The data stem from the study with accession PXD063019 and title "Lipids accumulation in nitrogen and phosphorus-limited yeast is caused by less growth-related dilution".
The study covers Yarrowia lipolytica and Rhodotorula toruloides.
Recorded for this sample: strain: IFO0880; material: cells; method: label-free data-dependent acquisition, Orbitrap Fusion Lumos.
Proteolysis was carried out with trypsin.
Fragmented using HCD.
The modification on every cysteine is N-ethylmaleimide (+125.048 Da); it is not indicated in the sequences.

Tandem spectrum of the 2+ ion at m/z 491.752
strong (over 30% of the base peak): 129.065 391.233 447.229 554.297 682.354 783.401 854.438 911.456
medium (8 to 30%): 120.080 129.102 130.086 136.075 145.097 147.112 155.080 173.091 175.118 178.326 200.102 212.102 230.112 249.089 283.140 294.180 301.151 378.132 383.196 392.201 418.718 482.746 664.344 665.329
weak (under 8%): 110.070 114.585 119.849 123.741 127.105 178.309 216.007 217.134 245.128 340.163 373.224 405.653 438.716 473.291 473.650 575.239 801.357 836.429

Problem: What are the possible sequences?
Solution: AGATQYPFK, 99%

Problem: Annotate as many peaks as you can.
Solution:
391.233 → y3
783.401 → y6
554.297 → y4
911.456 → y8
129.065 → b2
854.438 → y7
447.229 → y8-H2O^2
682.354 → y5
482.746 → p-H2O^2
155.080 → internal AT-H2O
147.112 → y1
418.718 → y7-H2O^2
665.329 → y5-NH3
136.075 → Imm-Y
200.102 → b3
230.112 → internal TQ
294.180 → y2
392.201 → y6^2
383.196 → y6-H2O^2
283.140 → b4-H2O
173.091 → internal AT
130.086 → y1-NH3
145.097 → internal AT-CO
212.102 → internal TQ-H2O
301.151 → b4
129.102 → y1-H2O
120.080 → Imm-F
245.128 → internal PF
836.429 → y7-H2O
373.224 → y3-H2O
575.239 → b6-NH3
217.134 → internal PF-CO

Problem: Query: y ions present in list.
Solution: y1, y2, y3, y4, y5, y6, y7 and y8.

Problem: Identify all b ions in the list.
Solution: b2, b3 and b4.

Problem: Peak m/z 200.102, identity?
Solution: Peak at m/z 200.102, assigned b3: the first 3 residues (AGA), charge 1+.